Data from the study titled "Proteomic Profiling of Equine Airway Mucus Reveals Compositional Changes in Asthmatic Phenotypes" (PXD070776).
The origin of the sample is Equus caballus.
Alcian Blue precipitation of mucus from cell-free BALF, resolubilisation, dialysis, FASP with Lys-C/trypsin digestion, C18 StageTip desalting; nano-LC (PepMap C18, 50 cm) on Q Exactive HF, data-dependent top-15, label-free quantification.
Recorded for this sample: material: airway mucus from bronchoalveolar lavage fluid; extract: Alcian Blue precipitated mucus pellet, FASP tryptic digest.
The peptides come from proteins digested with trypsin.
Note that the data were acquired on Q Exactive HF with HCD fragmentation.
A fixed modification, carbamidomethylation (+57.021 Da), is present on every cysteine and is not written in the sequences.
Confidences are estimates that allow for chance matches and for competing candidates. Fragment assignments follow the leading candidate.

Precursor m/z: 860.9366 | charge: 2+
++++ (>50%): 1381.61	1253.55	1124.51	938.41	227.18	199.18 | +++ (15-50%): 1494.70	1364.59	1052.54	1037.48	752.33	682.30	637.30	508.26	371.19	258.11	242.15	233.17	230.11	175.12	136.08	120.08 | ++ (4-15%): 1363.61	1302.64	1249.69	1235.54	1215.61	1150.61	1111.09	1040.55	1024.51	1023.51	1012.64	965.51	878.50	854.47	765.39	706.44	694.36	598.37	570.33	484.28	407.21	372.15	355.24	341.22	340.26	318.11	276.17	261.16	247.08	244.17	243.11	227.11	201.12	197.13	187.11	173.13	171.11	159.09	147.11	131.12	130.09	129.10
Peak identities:
175.12 → y1
276.17 → y2
407.21 → y3
508.26 → y4
637.30 → y5
752.33 → y6
938.41 → y7
1037.48 → y8
1124.51 → y9
1253.55 → y10
1381.61 → y11
1494.70 → y12
227.18 → b2
340.26 → b3
1235.54 → y10-H2O
1364.59 → y11-NH3
682.30 → y11-H2O++
199.18 → a2
187.11 → internal SV
230.11 → internal QE-CO
242.15 → internal IQ
258.11 → internal QE
355.24 → internal LIQ
371.19 → internal IQE
159.09 → imm(W)
Best match: LLIQESVWDETMTR - 0.99
PTMs: none | Calculated monoisotopic mass: 1719.8502 Da | Precursor mass error: +4.9 ppm | Bond coverage: 12 of 13 | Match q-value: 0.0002 | Taxon: Equus caballus | Neutral mass: 1719.859 Da